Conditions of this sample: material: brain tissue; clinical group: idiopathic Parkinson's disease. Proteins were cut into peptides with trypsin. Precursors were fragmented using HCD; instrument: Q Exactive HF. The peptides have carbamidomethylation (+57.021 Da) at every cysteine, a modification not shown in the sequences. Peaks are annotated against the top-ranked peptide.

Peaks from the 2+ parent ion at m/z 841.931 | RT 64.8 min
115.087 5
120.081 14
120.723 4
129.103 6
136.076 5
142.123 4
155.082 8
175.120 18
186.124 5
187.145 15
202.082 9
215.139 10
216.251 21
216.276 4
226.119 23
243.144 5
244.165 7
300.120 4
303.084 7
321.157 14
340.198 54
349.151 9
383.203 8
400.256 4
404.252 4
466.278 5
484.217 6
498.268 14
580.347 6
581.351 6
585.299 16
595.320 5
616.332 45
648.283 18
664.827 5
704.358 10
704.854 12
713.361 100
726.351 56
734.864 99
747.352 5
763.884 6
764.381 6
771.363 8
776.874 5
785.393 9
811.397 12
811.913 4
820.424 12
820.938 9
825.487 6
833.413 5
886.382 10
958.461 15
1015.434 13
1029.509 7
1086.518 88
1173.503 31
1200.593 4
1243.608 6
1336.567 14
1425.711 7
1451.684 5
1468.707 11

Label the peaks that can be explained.
imm. F 120.081 | imm. Y 136.076 | internal-PG 155.082 | y1 175.120 | a2 187.145 | b2 215.139 | internal-PGA 226.119 | internal-PGAR[+0.9840] 383.203 | y3 466.278 | y4 595.320 | y13-NH3++ 726.351 | y13++ 734.864 | y14-NH3++ 776.874 | y14++ 785.393 | y6 811.397 | prec-NH3++ 833.413 | y7 958.461 | y8 1029.509 | y9 1086.518 | y10 1243.608 | y13-NH3 1451.684 | y13 1468.707

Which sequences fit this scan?
1. ITPGAR[+0.9840]GAFSEEYKR (90%)

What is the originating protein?
2',3'-cyclic-nucleotide 3'-phosphodiesterase (CNP, P09543), residues 88 to 102.

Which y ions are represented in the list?
y1, y3, y4, y6, y7, y8, y9, y10, y13 and y14.